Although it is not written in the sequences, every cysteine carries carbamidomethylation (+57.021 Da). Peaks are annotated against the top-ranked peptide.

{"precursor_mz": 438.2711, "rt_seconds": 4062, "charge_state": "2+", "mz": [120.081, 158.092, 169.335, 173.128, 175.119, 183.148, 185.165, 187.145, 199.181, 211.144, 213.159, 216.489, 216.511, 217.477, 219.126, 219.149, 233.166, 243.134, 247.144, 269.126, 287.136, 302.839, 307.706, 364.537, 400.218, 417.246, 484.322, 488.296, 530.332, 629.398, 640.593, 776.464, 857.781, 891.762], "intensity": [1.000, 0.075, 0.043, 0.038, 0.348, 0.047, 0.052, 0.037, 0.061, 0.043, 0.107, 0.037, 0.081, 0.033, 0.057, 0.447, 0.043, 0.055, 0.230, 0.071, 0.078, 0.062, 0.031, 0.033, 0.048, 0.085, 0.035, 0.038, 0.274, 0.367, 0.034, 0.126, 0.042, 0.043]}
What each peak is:
| m/z | ion |
|---|---|
| 120.081 | Imm-F |
| 158.092 | y1-NH3 |
| 175.119 | y1 |
| 185.165 | VL-CO internal |
| 213.159 | VL internal |
| 219.149 | a2 |
| 243.134 | IE internal |
| 247.144 | b2 |
| 287.136 | y2-NH3 |
| 400.218 | y3-NH3 |
| 417.246 | y3 |
| 530.332 | y4 |
| 629.398 | y5 |
| 776.464 | y6 |
Top hit: VFVLIER (99%)
PTMs: none
Formula: C42H70N10O10
Precursor error: +0.0 ppm
Backbone bonds with an ion: 5 of 6
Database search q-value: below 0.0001
Protein: Type IV / VI secretion system DotU domain-containing protein (PMI0741, B4ET53)
Location: 128-134
Taxon: Proteus mirabilis

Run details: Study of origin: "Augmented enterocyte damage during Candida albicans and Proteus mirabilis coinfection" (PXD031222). Species in the dataset: Candida albicans and Proteus mirabilis HI4320. Recorded for this sample: strain: HI4320; medium: KBM cell culture medium; treatment: none (unconditioned medium); time: 5 h. Peptides were generated by digestion with trypsin. Recorded on Q Exactive HF.